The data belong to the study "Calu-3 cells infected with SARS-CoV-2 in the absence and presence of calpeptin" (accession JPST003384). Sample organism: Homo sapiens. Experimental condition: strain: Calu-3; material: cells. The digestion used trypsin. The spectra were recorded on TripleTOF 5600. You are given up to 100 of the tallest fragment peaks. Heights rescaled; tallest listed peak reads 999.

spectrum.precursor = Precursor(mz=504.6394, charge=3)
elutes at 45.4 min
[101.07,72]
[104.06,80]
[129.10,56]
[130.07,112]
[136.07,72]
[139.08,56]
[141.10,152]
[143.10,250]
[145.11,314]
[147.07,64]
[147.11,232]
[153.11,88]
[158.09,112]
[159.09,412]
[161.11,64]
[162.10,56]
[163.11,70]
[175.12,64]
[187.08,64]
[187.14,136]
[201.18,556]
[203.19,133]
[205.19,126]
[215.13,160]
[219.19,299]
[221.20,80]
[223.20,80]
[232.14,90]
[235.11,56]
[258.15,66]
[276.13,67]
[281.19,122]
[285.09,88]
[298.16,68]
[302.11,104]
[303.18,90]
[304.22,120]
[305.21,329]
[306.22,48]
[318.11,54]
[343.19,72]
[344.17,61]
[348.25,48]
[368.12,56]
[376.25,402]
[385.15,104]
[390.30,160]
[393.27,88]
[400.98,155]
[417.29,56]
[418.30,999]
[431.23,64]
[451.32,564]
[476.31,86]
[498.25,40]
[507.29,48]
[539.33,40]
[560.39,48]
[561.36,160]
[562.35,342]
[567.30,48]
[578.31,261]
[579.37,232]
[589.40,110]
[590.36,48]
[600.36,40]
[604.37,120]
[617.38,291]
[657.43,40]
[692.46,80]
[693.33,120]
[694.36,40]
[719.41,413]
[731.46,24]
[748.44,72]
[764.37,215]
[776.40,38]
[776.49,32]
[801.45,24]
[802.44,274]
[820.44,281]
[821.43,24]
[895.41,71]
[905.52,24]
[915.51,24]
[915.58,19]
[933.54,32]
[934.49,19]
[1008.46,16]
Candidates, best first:
1) (+304.21)-IWDTLQK(+304.21) (0.98)
PTMs: an iTRAQ 8-plex tag on the N-terminus and an iTRAQ 8-plex tag on K7; Formula: C56[13C]14H114N16[15N]2O18; Theoretical neutral mass: 1510.8969 Da; From protein: Leucine-rich PPR motif-containing protein, mitochondrial (LRPPRC, P42704); Position in protein: 149-155
Assignments: {"immonium Q": 101.07, "immonium W": 159.09, "a1": 390.30, "b1": 418.30, "y1": 451.32, "y2-H2O": 561.36, "y2-NH3": 562.35, "y2": 579.37, "b2": 604.37, "y3": 692.46, "b3": 719.41, "y4-NH3": 776.49, "b4-H2O": 802.44, "b4": 820.44, "b5-H2O": 915.51, "b5": 933.54}